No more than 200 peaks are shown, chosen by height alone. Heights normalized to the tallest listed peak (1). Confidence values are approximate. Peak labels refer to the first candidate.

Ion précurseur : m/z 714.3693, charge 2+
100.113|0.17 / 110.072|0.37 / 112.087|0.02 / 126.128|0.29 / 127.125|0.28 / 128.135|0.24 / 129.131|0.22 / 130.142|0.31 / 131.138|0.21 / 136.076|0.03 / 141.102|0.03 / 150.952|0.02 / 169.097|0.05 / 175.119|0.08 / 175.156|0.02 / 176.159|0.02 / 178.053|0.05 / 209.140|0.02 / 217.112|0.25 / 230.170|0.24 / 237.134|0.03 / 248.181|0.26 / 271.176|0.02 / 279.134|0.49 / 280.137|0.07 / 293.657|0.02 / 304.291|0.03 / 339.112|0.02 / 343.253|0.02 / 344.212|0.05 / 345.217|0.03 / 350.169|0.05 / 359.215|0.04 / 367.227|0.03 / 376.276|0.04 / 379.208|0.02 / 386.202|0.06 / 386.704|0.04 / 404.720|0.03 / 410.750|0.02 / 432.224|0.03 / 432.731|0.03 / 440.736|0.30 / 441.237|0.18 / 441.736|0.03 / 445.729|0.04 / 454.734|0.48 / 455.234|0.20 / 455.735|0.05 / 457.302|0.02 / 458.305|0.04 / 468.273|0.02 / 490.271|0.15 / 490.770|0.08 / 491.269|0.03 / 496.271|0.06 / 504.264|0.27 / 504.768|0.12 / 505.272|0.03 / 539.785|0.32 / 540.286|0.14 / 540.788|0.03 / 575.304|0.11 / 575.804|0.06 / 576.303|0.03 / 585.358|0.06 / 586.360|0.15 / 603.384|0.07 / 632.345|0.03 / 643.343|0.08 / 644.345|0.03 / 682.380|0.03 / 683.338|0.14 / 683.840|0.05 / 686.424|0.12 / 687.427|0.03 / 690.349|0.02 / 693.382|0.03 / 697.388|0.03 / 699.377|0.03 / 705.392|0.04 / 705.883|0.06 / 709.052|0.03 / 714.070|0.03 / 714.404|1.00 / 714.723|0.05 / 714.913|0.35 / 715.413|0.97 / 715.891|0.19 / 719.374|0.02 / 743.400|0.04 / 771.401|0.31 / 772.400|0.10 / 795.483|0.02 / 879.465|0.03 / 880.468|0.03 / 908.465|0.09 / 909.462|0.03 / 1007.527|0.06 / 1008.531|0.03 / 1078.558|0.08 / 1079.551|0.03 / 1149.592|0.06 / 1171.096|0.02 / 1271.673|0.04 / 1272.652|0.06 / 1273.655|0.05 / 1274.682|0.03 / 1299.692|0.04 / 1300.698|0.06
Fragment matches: 279.134 [y(2)], 454.734 [b(5)++], 110.072 [imm(H)], 539.785 [b(7)++], 771.401 [b(4)], 130.142 [reporter ion], 126.128 [reporter ion], 127.125 [reporter ion], 504.264 [b(6)++], 128.135 [reporter ion], 230.170 [cleaved tag], 129.131 [reporter ion], 131.138 [reporter ion], 455.234 [b(5)++ M+1], 540.286 [b(7)++ M+1], 504.768 [b(6)++ M+1], 575.304 [b(8)++], 772.400 [b(4) M+1], 908.465 [b(5)], 1078.558 [b(7)], 643.343 [b(3)], 280.137 [y(2) M+1], 1007.527 [b(6)], 496.271 [b(2)], 1149.592 [b(8)], 575.804 [b(8)++ M+1], 350.169 [y(3)], 455.735 [b(5)++ M+2], 169.097 [internal AP], 359.215 [b(1)], 743.400 [a(4)], 445.729 [b(5)-H2O++], 909.462 [b(5) M+1], 136.076 [imm(Y)], 880.468 [a(5)], 644.345 [b(3) M+1], 1008.531 [b(6) M+1], 576.303 [b(8)++ M+2], 141.102 [internal AP-CO], 540.788 [b(7)++ M+2], 237.134 [internal HV], 505.272 [b(6)++ M+2], 209.140 [internal HV-CO], 379.208 [internal HVAA], 468.273 [a(2)]
Peptide matches:
- (+229.16)-EHFQHVAAPY (prob. 99%)
Molecular formula: C64[13C]4H95N16[15N]O17; Explained intensity: 49%; Protein: Activity-dependent neuroprotector homeobox protein (Adnp, Q9JKL8); Protein positions: 187-196; Neutral mass: 1426.724 Da; Cleavage: one end was not made by the enzyme; Stretches of unproven order: P9-Y10

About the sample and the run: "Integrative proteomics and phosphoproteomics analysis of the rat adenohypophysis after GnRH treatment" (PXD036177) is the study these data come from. The sample under study is from Rattus norvegicus. Recorded for this sample: material: adenohypophysis; multiplexed conditions: negative control and GnRH (gonadorelin) treated. Digested with trypsin. MS/MS on Q Exactive HF, fragmentation by HCD.